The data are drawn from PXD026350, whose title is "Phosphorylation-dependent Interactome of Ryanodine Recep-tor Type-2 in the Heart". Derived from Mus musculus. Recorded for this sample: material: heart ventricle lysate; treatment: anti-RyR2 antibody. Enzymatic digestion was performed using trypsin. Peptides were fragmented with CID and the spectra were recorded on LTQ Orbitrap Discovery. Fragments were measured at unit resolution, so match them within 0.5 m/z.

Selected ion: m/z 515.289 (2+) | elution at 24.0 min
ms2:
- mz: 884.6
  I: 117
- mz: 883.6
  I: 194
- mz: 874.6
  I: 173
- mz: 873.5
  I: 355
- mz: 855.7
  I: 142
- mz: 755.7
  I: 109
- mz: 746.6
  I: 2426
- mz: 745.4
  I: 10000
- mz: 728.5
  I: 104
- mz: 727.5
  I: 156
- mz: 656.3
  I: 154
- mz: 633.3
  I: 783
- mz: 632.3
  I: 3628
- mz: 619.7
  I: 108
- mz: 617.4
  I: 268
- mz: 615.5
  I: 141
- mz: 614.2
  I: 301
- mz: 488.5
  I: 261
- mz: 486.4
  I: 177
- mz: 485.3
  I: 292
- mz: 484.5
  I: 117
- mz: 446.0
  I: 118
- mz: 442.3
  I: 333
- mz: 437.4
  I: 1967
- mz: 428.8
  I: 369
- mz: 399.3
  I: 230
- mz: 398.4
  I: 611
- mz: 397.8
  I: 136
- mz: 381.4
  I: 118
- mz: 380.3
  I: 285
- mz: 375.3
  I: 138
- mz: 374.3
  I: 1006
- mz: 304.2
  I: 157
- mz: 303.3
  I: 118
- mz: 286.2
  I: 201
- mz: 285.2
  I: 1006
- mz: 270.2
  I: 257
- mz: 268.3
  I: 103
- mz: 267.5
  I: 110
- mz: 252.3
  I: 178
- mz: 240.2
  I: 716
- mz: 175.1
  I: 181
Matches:
1) [Carbamidomethyl]-VKLEEAQR (prob. 85%)
Calculated mass: 1028.5615 Da | Share of listed intensity explained: 82% | Backbone bonds with an ion: 4 of 7 | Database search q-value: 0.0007 | Organism: Mus musculus | Observed mass: 1028.563 Da
Labelled peaks: 374.3 -> y3 +AQR, 632.3 -> y5 +EE, 745.4 -> y6 +L, 873.5 -> y7 +K, 437.4 -> y7++, 285.2 -> b2 +[Carbamidomethyl]-VK, 398.4 -> b3 +L, 485.3 -> y4-H2O, 614.2 -> y5-H2O, 380.3 -> b3-H2O, 375.3 -> y3 iso1, 399.3 -> b3 iso1, 633.3 -> y5 iso1, 746.6 -> y6 iso1, 874.6 -> y7 iso1